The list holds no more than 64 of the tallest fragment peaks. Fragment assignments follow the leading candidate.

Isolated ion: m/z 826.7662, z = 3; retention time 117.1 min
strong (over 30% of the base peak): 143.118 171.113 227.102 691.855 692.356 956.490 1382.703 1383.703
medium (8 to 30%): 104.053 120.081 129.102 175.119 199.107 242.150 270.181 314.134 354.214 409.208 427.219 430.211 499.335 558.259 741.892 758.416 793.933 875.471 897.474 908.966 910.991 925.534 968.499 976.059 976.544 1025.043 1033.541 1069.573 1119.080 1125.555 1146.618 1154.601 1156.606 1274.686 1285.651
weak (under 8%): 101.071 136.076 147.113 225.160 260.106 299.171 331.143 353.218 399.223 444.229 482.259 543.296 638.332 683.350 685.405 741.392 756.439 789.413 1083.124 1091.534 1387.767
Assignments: [(175.119, "y1 +R"), (499.335, "y4 +PVK"), (685.405, "y6 +AD"), (756.439, "y7 +A"), (1033.541, "y10 +GGY"), (1146.618, "y11 +L"), (1274.686, "y13 +GA"), (1387.767, "y14 +L"), (758.416, "y16^2 +GA"), (793.933, "y17^2 +A"), (875.471, "y18^2 +Y"), (910.991, "y19^2 +A"), (968.499, "y20^2 +D"), (1025.043, "y21^2 +I"), (1119.080, "y23^2 +GM"), (1154.601, "y24^2 +A"), (171.113, "b2 +VA"), (242.150, "b3 +A"), (299.171, "b4 +G"), (430.211, "b5 +M"), (543.296, "b6 +I"), (1091.534, "b12"), (143.118, "a2"), (260.106, "internal AGM"), (331.143, "internal AAGM"), (104.053, "Imm-M"), (136.076, "Imm-Y")]
Plausible peptides: {"VAAGMIDAYAGALGALGGYAADPVKR": 0.99}
Molecular formula: C110H176N30O33S
Order not shown by the fragments: V1-A2, G11-A12, G14-A15, G17-Y19, A21-D22, P23-K25
Looks chimeric with: AVVPESIMPSYAFLK/2 at m/z 826.44, with y1 147.113, b3 270.181, y8 956.490, y9 1069.573, y10 1156.606, y11 1285.651, y12 1382.703

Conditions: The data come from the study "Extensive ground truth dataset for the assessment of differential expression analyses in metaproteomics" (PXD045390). The enzyme used for digestion was trypsin. Fragment spectra were generated by HCD and measured on Orbitrap Exploris 480.